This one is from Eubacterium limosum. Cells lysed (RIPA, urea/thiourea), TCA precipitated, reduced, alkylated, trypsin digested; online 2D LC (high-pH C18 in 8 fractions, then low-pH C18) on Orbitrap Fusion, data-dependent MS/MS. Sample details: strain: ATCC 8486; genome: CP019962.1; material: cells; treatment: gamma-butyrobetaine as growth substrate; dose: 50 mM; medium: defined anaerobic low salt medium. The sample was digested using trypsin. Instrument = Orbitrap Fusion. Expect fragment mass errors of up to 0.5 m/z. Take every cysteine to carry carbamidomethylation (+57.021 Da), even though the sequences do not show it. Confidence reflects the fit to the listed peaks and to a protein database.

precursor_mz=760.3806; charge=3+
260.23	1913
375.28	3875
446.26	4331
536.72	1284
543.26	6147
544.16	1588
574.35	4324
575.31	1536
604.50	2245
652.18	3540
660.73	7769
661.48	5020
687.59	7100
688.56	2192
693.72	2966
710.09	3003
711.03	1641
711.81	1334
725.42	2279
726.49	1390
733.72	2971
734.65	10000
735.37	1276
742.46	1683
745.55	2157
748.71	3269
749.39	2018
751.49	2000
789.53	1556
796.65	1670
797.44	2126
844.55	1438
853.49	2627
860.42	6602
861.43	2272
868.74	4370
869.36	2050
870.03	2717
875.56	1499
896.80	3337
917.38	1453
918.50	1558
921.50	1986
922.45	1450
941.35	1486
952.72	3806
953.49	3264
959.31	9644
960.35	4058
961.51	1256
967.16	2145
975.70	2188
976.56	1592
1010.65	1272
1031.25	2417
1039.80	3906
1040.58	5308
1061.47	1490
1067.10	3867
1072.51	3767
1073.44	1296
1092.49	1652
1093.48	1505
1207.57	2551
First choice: SLQDVDMAVIN[+0.9840]GNYALQADLK
Conf.: 65%
Runners-up: SLQDVDMAVINGN[+0.9840]YALQADLK [25%]
Same sequence; the site is what is uncertain.
Peaks accounted for under the best match: 260.23 y2; 375.28 y3; 446.26 y4; 574.35 y5; 687.59 y6; 921.50 y8; 1092.49 y10; 1207.57 y11; 604.50 y11²⁺; 660.73 y12²⁺; 868.74 y16²⁺; 918.50 y17²⁺; 1039.80 y19²⁺; 543.26 b5; 860.42 b8; 959.31 b9; 1072.51 b10; 536.72 b10²⁺; 853.49 b16²⁺; 917.38 b17²⁺; 1010.65 b19²⁺; 1067.10 b20²⁺; 967.16 y18-H2O²⁺; 844.55 b16-H2O²⁺; 544.16 b5 iso1; 575.31 y5 iso1; 688.56 y6 iso1; 861.43 b8 iso1; 922.45 y8 iso1; 960.35 b9 iso1; 1073.44 b10 iso1